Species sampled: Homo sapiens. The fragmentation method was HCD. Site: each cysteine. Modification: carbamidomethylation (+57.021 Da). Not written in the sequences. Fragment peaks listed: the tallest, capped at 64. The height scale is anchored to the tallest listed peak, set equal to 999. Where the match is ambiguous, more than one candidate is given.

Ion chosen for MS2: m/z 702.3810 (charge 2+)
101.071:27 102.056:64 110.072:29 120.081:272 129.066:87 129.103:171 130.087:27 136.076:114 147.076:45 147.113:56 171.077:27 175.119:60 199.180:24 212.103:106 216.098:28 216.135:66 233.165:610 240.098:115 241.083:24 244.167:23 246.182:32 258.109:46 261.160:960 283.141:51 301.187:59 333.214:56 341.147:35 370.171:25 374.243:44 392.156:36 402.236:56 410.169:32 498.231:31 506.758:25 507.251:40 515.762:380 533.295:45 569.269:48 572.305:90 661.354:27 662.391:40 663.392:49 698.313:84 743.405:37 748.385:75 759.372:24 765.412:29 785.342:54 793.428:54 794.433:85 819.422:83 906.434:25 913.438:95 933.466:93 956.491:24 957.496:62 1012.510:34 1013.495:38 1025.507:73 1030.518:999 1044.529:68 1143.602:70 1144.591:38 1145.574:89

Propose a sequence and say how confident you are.
FLIPNASQAESKV
Confidence in the match: very high

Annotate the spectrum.
imm. Q 101.071
imm. E 102.056
imm. F 120.081
internal PN 212.103
internal SQ 216.098
internal SK 216.135
a2 233.165
y2 246.182
b2 261.160
internal PNA 283.141
y3 333.214
internal PNAS 370.171
b3 374.243
internal PNASQ 498.231
y10-H2O^2 506.758
y10-NH3^2 507.251
y10^2 515.762
y5 533.295
internal PNASQA 569.269
y11^2 572.305
y6 661.354
b7 743.405
y7 748.385
y8 819.422
y9 933.466
y10-H2O 1012.510
y10-NH3 1013.495
y10 1030.518
y11 1143.602

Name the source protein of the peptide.
14-3-3 protein zeta/delta (YWHAZ, P63104), residues 104 to 116.